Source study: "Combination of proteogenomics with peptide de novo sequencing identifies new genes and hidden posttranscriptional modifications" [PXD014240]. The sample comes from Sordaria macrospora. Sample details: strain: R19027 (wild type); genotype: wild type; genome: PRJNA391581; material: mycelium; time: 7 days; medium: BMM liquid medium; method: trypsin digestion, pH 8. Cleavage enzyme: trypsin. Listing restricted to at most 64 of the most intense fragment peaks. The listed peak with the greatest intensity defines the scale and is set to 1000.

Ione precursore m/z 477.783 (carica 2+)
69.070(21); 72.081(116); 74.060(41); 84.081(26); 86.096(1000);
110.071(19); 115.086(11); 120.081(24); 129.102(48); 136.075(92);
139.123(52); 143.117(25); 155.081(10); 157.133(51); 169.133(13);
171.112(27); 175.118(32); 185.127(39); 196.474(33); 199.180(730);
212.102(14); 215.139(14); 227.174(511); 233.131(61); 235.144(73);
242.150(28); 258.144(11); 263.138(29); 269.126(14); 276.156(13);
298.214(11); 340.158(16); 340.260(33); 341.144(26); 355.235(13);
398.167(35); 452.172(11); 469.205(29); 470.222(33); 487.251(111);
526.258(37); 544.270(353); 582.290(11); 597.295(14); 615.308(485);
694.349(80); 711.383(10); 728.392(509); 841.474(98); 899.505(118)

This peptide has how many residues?
Residue count: 9.

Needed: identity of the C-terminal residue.
It is lysine (K).

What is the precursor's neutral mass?
First m/z − 1.00728, then × 2: 953.551 Da.

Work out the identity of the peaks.
imm(K-NH3) (84.081); imm(L/I) (86.096); y1-H2O (129.102); internal GP (155.081); internal IA-CO (157.133); internal IA (185.127); a2 (199.180); internal PN (212.102); b2 (227.174); internal IAG (242.150); y2-H2O (258.144); internal GPN (269.126); y2 (276.156); internal LIA (298.214); b3 (340.260); internal PNE (341.144); internal LIAG (355.235); internal GPNE (398.167); y4-NH3 (470.222); y4 (487.251); y5-H2O (526.258); y5 (544.270); y6-H2O (597.295); y6 (615.308); y7 (728.392); y8 (841.474)

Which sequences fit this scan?
ILIAGPNEK - 0.99

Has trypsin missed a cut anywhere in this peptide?
None.

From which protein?
L-arabinitol 4-dehydrogenase (SMACR_01577, A0A8S9A1I1), residues 349 to 357.